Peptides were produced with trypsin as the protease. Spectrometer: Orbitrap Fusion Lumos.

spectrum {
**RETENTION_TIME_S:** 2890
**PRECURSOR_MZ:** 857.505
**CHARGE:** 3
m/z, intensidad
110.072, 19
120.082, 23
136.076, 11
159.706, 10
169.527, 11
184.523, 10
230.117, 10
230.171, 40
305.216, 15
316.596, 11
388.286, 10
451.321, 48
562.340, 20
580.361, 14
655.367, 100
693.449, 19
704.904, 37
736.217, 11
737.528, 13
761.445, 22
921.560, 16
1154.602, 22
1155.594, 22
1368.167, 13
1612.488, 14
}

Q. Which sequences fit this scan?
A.
* (+304.21)-K(+304.21)QEEADVIQEVLEK(+304.21) [secure]

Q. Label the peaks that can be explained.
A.
tag ion: 305.22
y1: 451.32
b4^2: 562.34
y2: 580.36
b6^2: 655.37
y3: 693.45
b7^2: 704.90
b1: 737.53
b8^2: 761.45
y5: 921.56

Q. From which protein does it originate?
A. Midasin (Mdn1, A2ANY6), residues 1308 to 1321.

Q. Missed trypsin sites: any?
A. 1 (after K1).

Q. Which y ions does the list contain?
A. y1, y2, y3 and y5.